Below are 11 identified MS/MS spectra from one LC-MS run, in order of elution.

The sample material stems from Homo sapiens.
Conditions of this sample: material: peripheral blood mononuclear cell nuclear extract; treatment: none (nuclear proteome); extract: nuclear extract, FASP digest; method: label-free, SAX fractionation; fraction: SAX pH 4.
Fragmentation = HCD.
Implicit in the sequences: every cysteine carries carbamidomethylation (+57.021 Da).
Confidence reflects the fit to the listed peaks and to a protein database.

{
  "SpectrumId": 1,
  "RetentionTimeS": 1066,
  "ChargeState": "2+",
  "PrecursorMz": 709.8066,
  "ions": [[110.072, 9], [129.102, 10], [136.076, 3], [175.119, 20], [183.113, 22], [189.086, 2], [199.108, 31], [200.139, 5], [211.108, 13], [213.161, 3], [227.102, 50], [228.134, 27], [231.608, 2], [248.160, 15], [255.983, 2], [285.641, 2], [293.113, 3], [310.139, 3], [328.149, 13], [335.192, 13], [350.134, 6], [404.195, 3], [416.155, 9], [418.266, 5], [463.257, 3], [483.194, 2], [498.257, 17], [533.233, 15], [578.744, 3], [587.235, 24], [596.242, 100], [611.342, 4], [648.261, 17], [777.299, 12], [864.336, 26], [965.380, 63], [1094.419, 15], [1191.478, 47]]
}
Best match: LNPETSEDENDR
Probability correct: 0.99
Alternatives: -
Assigned peaks: 175.119 = y1+ | 404.195 = y3+ | 533.233 = y4+ | 648.261 = y5+ | 777.299 = y6+ | 864.336 = y7+ | 965.380 = y8+ | 483.194 = y8++ | 1094.419 = y9+ | 1191.478 = y10+ | 596.242 = y10++ | 228.134 = b2+ | 587.235 = y10-H2O++ | 211.108 = b2-NH3+ | 200.139 = a2+ | 189.086 = internal-TS | 199.108 = internal-PE-CO | 227.102 = internal-PE | 310.139 = internal-PET-H2O | 328.149 = internal-PET

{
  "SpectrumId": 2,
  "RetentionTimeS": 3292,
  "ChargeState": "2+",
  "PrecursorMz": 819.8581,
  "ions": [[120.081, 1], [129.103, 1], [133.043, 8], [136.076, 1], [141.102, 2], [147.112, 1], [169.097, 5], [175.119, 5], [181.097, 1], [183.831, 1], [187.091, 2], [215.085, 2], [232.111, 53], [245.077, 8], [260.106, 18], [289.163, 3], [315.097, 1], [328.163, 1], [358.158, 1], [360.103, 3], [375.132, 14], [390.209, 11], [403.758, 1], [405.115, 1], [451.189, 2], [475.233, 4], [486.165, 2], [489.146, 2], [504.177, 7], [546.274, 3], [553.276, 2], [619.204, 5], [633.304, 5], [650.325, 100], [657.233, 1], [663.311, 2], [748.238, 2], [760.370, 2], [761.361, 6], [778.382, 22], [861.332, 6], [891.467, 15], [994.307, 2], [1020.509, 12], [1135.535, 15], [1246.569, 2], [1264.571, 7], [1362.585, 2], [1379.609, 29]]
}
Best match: CVDEDELQPYTNR
Probability correct: 0.99
Alternatives: -
Assigned peaks: 175.119 = y1+ | 289.163 = y2+ | 390.209 = y3+ | 553.276 = y4+ | 650.325 = y5+ | 778.382 = y6+ | 891.467 = y7+ | 1020.509 = y8+ | 1135.535 = y9+ | 1264.571 = y10+ | 1379.609 = y11+ | 260.106 = b2+ | 375.132 = b3+ | 504.177 = b4+ | 619.204 = b5+ | 748.238 = b6+ | 861.332 = b7+ | 633.304 = y5-NH3+ | 760.370 = y6-H2O+ | 761.361 = y6-NH3+ | 1246.569 = y10-H2O+ | 1362.585 = y11-NH3+ | 486.165 = b4-H2O+ | 133.043 = a1+ | 232.111 = a2+ | 245.077 = internal-DE | 358.158 = internal-DEL | 360.103 = internal-DED | 489.146 = internal-DEDE | 136.076 = immonium Y

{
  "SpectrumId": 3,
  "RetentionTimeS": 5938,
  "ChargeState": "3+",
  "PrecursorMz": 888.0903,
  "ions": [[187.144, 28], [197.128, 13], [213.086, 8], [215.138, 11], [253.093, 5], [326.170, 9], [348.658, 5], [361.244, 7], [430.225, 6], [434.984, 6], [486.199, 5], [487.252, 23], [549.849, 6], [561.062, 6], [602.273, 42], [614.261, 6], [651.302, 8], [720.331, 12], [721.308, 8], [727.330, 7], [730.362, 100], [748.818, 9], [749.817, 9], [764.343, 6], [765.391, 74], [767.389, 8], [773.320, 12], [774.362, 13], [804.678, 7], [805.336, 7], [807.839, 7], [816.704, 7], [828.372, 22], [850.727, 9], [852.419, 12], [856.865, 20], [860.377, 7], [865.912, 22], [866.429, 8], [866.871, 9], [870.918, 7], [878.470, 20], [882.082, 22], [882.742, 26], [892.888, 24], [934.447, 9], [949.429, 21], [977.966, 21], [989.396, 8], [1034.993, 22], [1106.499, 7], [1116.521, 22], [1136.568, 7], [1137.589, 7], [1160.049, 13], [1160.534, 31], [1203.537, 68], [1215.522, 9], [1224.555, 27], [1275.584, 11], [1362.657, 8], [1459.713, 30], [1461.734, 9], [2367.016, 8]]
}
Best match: LTESYNSHRDPPEEEIPFCTLK
Probability correct: 0.99
Alternatives: -
Assigned peaks: 361.244 = y3+ | 765.391 = y6+ | 878.470 = y7+ | 1136.568 = y9+ | 1362.657 = y11+ | 1459.713 = y12+ | 730.362 = y12++ | 865.912 = y14++ | 934.447 = y15++ | 977.966 = y16++ | 1034.993 = y17++ | 1116.521 = y18++ | 1160.049 = y19++ | 1224.555 = y20++ | 816.704 = y20+++ | 215.138 = b2+ | 1203.537 = b10+ | 602.273 = b10++ | 828.372 = b14++ | 892.888 = b15++ | 949.429 = b16++ | 197.128 = b2-H2O+ | 326.170 = b3-H2O+ | 187.144 = a2+ | 882.082 = p-H2O+++ | 213.086 = internal-DP | 487.252 = internal-EIPF

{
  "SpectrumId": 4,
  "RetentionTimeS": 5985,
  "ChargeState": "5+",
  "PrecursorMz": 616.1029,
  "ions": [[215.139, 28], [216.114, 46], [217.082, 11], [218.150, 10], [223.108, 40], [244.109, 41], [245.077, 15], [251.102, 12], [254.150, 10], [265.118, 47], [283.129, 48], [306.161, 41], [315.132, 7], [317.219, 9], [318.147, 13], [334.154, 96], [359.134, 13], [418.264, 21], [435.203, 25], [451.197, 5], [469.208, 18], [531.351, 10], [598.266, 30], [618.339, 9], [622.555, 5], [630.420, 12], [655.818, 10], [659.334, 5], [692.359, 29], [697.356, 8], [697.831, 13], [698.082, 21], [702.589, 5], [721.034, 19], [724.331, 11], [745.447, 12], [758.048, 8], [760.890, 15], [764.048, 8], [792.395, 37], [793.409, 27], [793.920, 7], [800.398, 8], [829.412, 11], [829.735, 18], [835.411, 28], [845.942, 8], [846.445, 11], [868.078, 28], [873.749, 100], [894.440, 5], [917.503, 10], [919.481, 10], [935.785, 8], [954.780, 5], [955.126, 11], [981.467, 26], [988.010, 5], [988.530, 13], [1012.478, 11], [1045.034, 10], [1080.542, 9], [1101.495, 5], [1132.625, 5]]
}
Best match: LTGWDESQANHFAVHHDEEKDVITGLK
Probability correct: 0.99
Alternatives: -
Assigned peaks: 317.219 = y3+ | 418.264 = y4+ | 531.351 = y5+ | 630.420 = y6+ | 745.447 = y7+ | 692.359 = y12++ | 760.890 = y13++ | 845.942 = y15++ | 919.481 = y16++ | 988.010 = y17++ | 1045.034 = y18++ | 1080.542 = y19++ | 792.395 = y21+++ | 835.411 = y22+++ | 873.749 = y23+++ | 935.785 = y24+++ | 954.780 = y25+++ | 215.139 = b2+ | 254.150 = b3-H2O+ | 359.134 = internal-GWD | 846.445 = y15++ iso1

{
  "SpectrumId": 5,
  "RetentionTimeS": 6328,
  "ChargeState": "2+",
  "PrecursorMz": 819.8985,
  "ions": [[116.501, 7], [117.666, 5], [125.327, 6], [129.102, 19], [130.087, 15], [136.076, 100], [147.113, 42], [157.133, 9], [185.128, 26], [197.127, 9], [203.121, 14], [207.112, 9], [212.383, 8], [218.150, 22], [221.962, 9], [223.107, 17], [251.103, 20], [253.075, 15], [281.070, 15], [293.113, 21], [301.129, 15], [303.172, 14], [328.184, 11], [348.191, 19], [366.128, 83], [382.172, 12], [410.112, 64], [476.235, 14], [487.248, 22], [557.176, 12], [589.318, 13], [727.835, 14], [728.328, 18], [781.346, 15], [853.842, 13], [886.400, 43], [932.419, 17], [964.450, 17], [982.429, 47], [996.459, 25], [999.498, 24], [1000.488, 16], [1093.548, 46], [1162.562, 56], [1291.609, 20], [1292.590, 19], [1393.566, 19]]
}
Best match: IAYEYLCHLEEAK
Probability correct: 0.99
Alternatives: -
Assigned peaks: 147.113 = y1+ | 218.150 = y2+ | 476.235 = y4+ | 589.318 = y5+ | 886.400 = y7+ | 999.498 = y8+ | 1162.562 = y9+ | 1291.609 = y10+ | 727.835 = y11++ | 185.128 = b2+ | 348.191 = b3+ | 1292.590 = b10+ | 129.102 = y1-H2O+ | 130.087 = y1-NH3+ | 157.133 = a2+ | 293.113 = internal-YE | 136.076 = immonium Y

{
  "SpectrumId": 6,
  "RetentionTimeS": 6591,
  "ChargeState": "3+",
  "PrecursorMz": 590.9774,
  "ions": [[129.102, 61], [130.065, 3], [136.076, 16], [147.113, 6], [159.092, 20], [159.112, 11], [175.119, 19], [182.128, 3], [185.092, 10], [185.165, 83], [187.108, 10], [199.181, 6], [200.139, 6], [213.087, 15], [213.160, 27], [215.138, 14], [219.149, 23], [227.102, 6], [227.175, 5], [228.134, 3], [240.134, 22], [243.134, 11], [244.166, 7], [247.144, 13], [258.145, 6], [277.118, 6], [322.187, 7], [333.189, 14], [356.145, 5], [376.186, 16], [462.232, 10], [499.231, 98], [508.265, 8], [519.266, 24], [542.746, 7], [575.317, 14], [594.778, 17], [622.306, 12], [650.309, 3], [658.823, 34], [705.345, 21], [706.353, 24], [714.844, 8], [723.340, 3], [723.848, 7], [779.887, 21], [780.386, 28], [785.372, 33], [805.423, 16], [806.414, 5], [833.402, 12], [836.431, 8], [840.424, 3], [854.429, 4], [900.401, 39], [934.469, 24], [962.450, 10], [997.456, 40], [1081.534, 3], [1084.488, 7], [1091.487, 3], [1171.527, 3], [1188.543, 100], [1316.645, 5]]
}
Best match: VIIEKPEEQWWSAR
Probability correct: 0.99
Alternatives: -
Assigned peaks: 175.119 = y1+ | 333.189 = y3+ | 519.266 = y4+ | 705.345 = y5+ | 833.402 = y6+ | 962.450 = y7+ | 1091.487 = y8+ | 1188.543 = y9+ | 594.778 = y9++ | 1316.645 = y10+ | 658.823 = y10++ | 723.340 = y11++ | 779.887 = y12++ | 836.431 = y13++ | 213.160 = b2+ | 1171.527 = y9-NH3+ | 650.309 = y10-NH3++ | 185.165 = a2+ | 356.145 = internal-PEE | 159.092 = immonium W | 780.386 = y12++ iso1

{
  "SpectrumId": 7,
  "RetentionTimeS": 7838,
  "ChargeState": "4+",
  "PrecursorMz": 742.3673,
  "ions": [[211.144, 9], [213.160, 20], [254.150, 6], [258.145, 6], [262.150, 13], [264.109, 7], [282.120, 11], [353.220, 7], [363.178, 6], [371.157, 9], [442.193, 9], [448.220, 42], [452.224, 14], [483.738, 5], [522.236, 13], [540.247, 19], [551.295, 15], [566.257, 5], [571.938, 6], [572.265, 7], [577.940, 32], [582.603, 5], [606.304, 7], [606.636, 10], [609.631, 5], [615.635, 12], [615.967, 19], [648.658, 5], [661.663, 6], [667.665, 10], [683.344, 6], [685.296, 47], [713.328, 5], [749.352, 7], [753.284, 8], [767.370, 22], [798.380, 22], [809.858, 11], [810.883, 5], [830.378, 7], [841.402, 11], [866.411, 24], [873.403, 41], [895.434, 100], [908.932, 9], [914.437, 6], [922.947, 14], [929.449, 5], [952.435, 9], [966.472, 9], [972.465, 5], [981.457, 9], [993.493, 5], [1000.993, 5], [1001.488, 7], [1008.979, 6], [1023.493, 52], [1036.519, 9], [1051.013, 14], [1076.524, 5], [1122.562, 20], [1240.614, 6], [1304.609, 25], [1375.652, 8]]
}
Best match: GHSVAVTDVN[Deamidated]GDGRHDLLVGAPLYMESR
Probability correct: 0.99
Alternatives: -
Assigned peaks: 262.150 = y2+ | 522.236 = y4+ | 685.296 = y5+ | 798.380 = y6+ | 895.434 = y7+ | 448.220 = y7++ | 966.472 = y8+ | 483.738 = y8++ | 1023.493 = y9+ | 1122.562 = y10+ | 993.493 = y18++ | 1051.013 = y19++ | 282.120 = b3+ | 452.224 = b5+ | 551.295 = b6+ | 767.370 = b8+ | 981.457 = b10+ | 809.858 = b16++ | 540.247 = b16+++ | 866.411 = b17++ | 577.940 = b17+++ | 922.947 = b18++ | 615.635 = b18+++ | 648.658 = b19+++ | 1000.993 = b20++ | 667.665 = b20+++ | 1036.519 = b21++ | 264.109 = b3-H2O+ | 363.178 = b4-H2O+ | 749.352 = b8-H2O+ | 914.437 = b18-NH3++ | 1076.524 = b22-NH3++ | 211.144 = internal-PL | 213.160 = internal-LV | 258.145 = internal-SVA | 615.967 = b18+++ iso1 | 1001.488 = b20++ iso1

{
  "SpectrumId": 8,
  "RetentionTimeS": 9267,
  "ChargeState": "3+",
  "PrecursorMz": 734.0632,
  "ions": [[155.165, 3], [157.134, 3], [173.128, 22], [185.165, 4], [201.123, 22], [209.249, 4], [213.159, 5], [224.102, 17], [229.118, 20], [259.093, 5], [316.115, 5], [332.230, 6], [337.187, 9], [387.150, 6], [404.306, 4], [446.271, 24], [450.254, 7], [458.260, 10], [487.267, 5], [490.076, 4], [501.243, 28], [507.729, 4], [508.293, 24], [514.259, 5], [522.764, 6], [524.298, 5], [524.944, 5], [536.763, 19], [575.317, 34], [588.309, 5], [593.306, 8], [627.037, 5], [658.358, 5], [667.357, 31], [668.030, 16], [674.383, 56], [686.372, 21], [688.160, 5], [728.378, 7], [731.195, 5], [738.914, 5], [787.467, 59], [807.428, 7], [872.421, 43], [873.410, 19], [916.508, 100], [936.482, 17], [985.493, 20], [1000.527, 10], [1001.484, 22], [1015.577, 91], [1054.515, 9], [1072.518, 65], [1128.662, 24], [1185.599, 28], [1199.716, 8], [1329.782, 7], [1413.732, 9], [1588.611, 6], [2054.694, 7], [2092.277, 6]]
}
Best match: SLKEEVGEEAIVELVENGKK
Probability correct: 0.99
Alternatives: -
Assigned peaks: 332.230 = y3+ | 446.271 = y4+ | 575.317 = y5+ | 674.383 = y6+ | 787.467 = y7+ | 916.508 = y8+ | 1015.577 = y9+ | 508.293 = y9++ | 1128.662 = y10+ | 936.482 = y17++ | 1000.527 = y18++ | 667.357 = y18+++ | 201.123 = b2+ | 458.260 = b4+ | 686.372 = b6+ | 1001.484 = b9+ | 501.243 = b9++ | 1072.518 = b10+ | 536.763 = b10++ | 1185.599 = b11+ | 593.306 = b11++ | 1054.515 = b10-H2O+ | 173.128 = a2+ | 728.378 = p-NH3+++ | 185.165 = internal-IV-CO | 213.159 = internal-IV | 229.118 = internal-EV | 259.093 = internal-EE | 316.115 = internal-GEE | 387.150 = internal-GEEA

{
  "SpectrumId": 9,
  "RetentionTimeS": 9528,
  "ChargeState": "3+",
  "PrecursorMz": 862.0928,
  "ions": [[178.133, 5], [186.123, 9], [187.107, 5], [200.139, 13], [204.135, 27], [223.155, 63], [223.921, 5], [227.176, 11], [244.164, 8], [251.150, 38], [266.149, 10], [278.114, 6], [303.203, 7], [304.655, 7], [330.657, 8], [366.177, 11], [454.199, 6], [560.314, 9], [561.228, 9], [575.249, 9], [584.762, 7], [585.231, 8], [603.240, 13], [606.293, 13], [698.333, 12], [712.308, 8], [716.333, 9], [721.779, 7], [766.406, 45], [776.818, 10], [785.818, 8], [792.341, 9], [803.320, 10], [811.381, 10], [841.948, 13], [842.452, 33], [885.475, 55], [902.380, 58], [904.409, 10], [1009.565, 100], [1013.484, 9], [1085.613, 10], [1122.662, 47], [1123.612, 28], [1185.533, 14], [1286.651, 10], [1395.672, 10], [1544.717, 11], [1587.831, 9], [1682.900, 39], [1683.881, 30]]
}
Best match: HIDYNCVPSVIYTHPEVAWVGK
Probability correct: 0.90
Alternatives: -
Assigned peaks: 204.135 = y2+ | 303.203 = y3+ | 560.314 = y5+ | 885.475 = y8+ | 1286.651 = y11+ | 1682.900 = y15+ | 841.948 = y15++ | 251.150 = b2+ | 366.177 = b3+ | 803.320 = b6+ | 902.380 = b7+ | 1185.533 = b10+ | 186.123 = y2-H2O+ | 187.107 = y2-NH3+ | 584.762 = b10-NH3++ | 1544.717 = b13-H2O+ | 223.155 = a2+ | 278.114 = internal-YN

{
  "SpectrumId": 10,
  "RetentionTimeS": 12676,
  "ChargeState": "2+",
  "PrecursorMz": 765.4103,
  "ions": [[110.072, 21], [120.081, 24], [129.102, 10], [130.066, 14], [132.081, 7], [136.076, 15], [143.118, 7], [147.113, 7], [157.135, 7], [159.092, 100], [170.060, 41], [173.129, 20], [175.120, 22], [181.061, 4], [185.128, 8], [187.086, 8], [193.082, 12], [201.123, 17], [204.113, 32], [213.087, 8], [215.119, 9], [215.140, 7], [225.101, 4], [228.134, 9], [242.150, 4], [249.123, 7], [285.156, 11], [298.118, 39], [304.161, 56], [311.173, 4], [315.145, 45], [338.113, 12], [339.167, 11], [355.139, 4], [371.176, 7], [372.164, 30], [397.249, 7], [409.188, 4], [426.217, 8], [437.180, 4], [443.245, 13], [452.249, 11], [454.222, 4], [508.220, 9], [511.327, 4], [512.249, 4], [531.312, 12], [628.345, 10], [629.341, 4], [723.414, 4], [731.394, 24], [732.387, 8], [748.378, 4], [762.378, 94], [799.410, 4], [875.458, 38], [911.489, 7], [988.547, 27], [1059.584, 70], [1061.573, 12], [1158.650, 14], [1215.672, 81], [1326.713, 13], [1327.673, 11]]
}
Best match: WQGVALLPFVDER
Probability correct: 0.99
Alternatives: -
Assigned peaks: 175.120 = y1+ | 304.161 = y2+ | 762.378 = y6+ | 875.458 = y7+ | 988.547 = y8+ | 1059.584 = y9+ | 1158.650 = y10+ | 1215.672 = y11+ | 315.145 = b2+ | 372.164 = b3+ | 1326.713 = y12-NH3+ | 298.118 = b2-NH3+ | 355.139 = b3-NH3+ | 157.135 = internal-AL-CO | 185.128 = internal-AL | 228.134 = internal-GVA | 285.156 = internal-QGV | 120.081 = immonium F | 159.092 = immonium W

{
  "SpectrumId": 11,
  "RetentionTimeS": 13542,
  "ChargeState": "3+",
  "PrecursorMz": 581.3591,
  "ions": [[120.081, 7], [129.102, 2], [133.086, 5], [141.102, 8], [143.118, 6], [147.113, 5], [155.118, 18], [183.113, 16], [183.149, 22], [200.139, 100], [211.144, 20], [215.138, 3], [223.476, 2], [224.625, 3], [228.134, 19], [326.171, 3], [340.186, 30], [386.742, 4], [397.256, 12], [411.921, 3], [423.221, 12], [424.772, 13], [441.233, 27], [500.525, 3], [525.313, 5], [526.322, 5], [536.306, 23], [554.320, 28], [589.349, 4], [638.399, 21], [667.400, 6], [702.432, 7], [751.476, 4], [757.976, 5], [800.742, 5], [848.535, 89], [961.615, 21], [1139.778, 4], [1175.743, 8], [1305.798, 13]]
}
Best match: NIPLETIIPILQHLK
Probability correct: 0.99
Alternatives: -
Assigned peaks: 147.113 = y1+ | 397.256 = y3+ | 525.313 = y4+ | 638.399 = y5+ | 751.476 = y6+ | 848.535 = y7+ | 424.772 = y7++ | 961.615 = y8+ | 1175.743 = y10+ | 757.976 = y13++ | 228.134 = b2+ | 129.102 = y1-H2O+ | 200.139 = a2+ | 183.149 = internal-IP-CO | 211.144 = internal-IP | 215.138 = internal-TI | 340.186 = internal-PLE | 441.233 = internal-PLET | 554.320 = internal-PLETI | 589.349 = internal-PILQH | 667.400 = internal-PLETII | 702.432 = internal-PILQHL